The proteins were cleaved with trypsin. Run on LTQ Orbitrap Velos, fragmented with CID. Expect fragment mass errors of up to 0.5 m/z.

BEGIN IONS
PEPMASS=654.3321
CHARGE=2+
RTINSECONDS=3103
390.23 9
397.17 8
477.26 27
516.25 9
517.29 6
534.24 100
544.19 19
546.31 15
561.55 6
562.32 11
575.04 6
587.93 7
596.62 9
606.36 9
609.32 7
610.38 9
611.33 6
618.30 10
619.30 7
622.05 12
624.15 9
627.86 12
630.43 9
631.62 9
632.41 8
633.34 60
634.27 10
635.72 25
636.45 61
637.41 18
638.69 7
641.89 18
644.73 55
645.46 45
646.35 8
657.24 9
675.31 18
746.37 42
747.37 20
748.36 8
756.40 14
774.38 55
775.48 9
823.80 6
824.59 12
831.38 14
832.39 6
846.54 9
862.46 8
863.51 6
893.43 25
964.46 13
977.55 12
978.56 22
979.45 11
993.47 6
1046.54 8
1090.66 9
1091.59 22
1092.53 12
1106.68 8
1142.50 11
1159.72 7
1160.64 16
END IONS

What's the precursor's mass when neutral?
1306.650 Da; that is (m/z − 1.00728) times 2.

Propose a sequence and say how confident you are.
* EDVAFLVGSQSR [99%]

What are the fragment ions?
y3 = 390.23; b4-H2O = 397.17; y4 = 477.26; y5-H2O = 516.25; y5 = 534.24; b5-H2O = 544.19; b5 = 562.32; y6 = 633.34; y6 13C = 634.27; precursor-H2O 2+ = 645.46; b6-H2O = 657.24; b6 = 675.31; y7 = 746.37; y7 13C = 747.37; b7-H2O = 756.40; b7 = 774.38; b7 13C = 775.48; b8 = 831.38; b8 13C = 832.39; y8 = 893.43; y9 = 964.46

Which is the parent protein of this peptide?
HTH domain protein (HVO_1726, D4H070), residues 5 to 16.

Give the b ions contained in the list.
b5, b6, b7 and b8.

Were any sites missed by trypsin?
No, none.

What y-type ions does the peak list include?
y3, y4, y5, y6, y7, y8 and y9.